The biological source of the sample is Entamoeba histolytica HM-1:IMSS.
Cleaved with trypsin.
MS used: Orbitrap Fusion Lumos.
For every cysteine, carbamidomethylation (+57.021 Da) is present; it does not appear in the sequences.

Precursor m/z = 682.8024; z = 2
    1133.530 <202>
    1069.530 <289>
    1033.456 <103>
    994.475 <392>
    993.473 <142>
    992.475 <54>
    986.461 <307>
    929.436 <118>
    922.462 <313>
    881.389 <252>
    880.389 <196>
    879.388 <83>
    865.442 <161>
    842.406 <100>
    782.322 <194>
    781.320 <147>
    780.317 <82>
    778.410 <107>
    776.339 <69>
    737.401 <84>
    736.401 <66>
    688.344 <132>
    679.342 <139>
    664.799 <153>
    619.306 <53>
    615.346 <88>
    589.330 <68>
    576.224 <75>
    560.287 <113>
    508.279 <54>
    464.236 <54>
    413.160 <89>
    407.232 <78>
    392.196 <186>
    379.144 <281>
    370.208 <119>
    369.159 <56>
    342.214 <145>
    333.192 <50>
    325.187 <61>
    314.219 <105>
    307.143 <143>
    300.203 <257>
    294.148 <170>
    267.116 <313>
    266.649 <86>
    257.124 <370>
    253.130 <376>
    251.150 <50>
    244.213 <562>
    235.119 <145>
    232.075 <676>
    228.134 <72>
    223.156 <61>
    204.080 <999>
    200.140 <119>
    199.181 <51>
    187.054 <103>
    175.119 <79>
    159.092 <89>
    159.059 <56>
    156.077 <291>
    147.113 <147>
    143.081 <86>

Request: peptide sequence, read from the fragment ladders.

The neutral mass is 1363.590 Da for the 2+ precursor at m/z 682.8024.

The y ions, taken from the C-terminus, build up from water plus a proton (19.018):
y1 147.113: +128.095 = K
y2 294.148: +147.035 = M(+15.99)
y3 407.232: +113.084 = L/I
y4 508.279: +101.047 = T
y6 679.342: +171.063 = a gap that could be G + N
y7 842.406: +163.064 = Y
y8 929.436: +87.030 = S
y9 986.461: +57.025 = G
y10 1133.530: +147.069 = F
Intact peptide (MH+) less the final y ion: 231.07 = a gap that could be A + C(+57.02)

b ions read from the N-terminal end; the starting point is a proton (1.007):
b2 232.075: +231.068 = a gap that could be A + C(+57.02)
b3 379.144: +147.069 = F

Partial sequence: [231.068 Da]FGSY[171.063 Da]TLM[+15.9949]K. Any L could be I.

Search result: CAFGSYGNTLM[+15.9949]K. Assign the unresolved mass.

C[+57.0215]A accounts for the 231.068 gap (calc. 231.068).
GN accounts for the 171.063 gap (calc. 171.064).
Whole peptide: calculated 1363.590 Da, measured 1363.590.

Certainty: firm
Assignments: [(147.113, "y(1)"), (294.148, "y(2)"), (407.232, "y(3)"), (508.279, "y(4)"), (679.342, "y(6)"), (842.406, "y(7)"), (929.436, "y(8)"), (986.461, "y(9)"), (1133.530, "y(10)"), (232.075, "b(2)"), (379.144, "b(3)"), (615.346, "y(6)-CH4SO"), (778.410, "y(7)-CH4SO"), (865.442, "y(8)-CH4SO"), (922.462, "y(9)-CH4SO"), (1069.530, "y(10)-CH4SO"), (204.080, "a(2)")]
Probably co-isolated: AANILVSDDGVCK, 2+, precursor 681.34. Ions: b(2) 143.081, b(3) 257.124, y(2) 307.143, b(4) 370.208, y(7) 780.317, y(8) 879.388, y(9) 992.475